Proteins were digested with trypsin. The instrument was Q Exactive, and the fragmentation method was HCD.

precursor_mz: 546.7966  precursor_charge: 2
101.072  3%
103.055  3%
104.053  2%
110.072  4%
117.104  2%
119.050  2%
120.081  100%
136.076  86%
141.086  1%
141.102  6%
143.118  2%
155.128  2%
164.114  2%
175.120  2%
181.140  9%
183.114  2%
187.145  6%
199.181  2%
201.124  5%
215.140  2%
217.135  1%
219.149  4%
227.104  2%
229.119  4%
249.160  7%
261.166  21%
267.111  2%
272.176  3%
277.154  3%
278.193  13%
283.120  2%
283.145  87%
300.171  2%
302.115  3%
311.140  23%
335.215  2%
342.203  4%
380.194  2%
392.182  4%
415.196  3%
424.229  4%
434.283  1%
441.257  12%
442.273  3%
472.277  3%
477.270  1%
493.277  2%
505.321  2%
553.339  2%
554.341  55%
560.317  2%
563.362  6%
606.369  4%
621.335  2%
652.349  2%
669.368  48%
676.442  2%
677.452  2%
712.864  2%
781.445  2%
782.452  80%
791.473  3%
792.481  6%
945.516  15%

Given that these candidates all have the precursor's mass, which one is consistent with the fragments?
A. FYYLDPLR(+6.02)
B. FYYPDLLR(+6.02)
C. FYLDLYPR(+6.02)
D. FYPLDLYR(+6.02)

FYLDLYPR(+6.02), option C. Matching the b and y ions to the spectrum gives 4 for A, 4 for B, 9 for C and 4 for D.

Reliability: 99%
Peak annotations: 181.140 [y1], 278.193 [y2], 441.257 [y3], 554.341 [y4], 669.368 [y5], 782.452 [y6], 945.516 [y7], 311.140 [b2], 424.229 [b3], 164.114 [y1-17], 261.166 [y2-17], 283.145 [a2], 201.124 [int. LD-28], 229.119 [int. LD], 249.160 [int. YL-28], 277.154 [int. YL], 342.203 [int. LDL], 392.182 [int. YLD], 120.081 [immonium F], 136.076 [immonium Y]